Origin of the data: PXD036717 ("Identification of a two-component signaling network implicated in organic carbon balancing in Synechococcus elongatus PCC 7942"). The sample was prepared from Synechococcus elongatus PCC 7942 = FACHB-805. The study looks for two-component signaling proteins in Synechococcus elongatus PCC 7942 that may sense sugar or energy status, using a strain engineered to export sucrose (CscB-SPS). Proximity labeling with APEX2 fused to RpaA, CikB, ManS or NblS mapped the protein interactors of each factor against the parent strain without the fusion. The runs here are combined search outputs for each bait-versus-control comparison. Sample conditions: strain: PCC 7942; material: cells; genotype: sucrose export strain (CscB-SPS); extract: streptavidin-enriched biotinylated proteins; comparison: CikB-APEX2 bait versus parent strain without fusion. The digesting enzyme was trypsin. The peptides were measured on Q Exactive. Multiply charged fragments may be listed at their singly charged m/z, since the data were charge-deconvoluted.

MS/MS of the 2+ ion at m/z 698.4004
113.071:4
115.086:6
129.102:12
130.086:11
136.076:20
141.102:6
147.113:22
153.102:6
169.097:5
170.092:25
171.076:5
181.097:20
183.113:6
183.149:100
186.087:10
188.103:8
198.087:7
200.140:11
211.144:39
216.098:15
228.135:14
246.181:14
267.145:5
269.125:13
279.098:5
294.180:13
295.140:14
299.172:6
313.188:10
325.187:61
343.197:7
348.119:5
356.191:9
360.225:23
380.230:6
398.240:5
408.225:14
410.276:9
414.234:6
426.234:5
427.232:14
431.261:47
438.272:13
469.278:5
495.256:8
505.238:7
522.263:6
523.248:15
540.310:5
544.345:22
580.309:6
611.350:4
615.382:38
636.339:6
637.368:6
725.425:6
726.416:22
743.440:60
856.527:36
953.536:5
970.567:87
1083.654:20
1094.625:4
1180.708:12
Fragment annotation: 147.113 = y_1 +K, 246.181 = y_2 +V, 360.225 = y_3 +N, 431.261 = y_4 +A, 544.345 = y_5 +I, 615.382 = y_6 +A, 743.440 = y_7 +Q, 856.527 = y_8 +I, 970.567 = y_9 +N, 1083.654 = y_10 +I, 1180.708 = y_11 +P, 216.098 = b_3 +GGT, 426.234 = b_5 +PI, 129.102 = y_1-H2O, 130.086 = y_1-NH3, 343.197 = y_3-NH3, 414.234 = y_4-NH3, 726.416 = y_7-NH3, 953.536 = y_9-NH3, 198.087 = b_3-H2O, 295.140 = b_4-H2O, 408.225 = b_5-H2O, 522.263 = b_6-H2O, 523.248 = b_6-NH3, 636.339 = b_7-NH3, 188.103 = a_3, 398.240 = a_5, 183.149 = internal-PI-CO, 186.087 = internal-AN, 200.140 = internal-IN-CO, 211.144 = internal-PI, 228.135 = internal-IN, 299.172 = internal-IAN, 313.188 = internal-IQA, 325.187 = internal-PIN, 356.191 = internal-NIQ, 427.232 = internal-NIQA, 438.272 = internal-PINI, 469.278 = internal-INIQ, 637.368 = internal-PINIQA
ID: GGTPINIQAIANVK, 0.99
Mods: none | Mass error: -1.4 ppm | Share of listed intensity explained: 81% | Bond coverage: 11 of 13 | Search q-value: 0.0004 | From protein: Band 7 protein (SEA0026, Q54705) | Location: 117-130 | Observed mass: 1394.786 Da